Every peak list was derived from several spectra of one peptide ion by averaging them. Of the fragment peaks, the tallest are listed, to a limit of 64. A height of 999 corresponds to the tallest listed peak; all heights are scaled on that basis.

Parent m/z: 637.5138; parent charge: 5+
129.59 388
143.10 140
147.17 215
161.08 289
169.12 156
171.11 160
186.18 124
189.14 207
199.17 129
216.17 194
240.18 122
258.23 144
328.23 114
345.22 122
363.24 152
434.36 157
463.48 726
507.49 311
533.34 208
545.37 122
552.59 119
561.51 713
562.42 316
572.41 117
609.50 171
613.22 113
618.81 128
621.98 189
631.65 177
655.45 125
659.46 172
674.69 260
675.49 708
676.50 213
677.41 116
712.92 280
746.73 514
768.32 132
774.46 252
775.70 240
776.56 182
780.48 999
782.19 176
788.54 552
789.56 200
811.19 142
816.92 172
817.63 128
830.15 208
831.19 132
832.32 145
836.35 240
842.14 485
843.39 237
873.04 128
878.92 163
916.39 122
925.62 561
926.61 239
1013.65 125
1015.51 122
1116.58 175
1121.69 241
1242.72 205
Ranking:
  TSTNEQGQTTDEIRKEEDPVHIIQASEK: 99%
Modifications: none
Formula: C131H215N39O53
Cleavages seen: 13 of 27
Peaks accounted for:
147.17,y1
161.08,a2
171.11,b2-H2O
189.14,b2
258.23,y2-H2O
345.22,y3-H2O
363.24,y3
434.36,y4
463.48,y8++
533.34,b5
545.37,y5-NH3
561.51,y10++
631.65,y16+++
675.49,y6
676.50,y6 isotope
746.73,y19+++
780.48,y20+++
788.54,y7
789.56,y7 isotope
842.14,y22+++
925.62,y8
926.61,y8 isotope
1121.69,y10

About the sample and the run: The analysed material came from Zea mays. Fragment ions were generated by HCD. Fragments were measured at unit resolution, so match them within 0.5 m/z.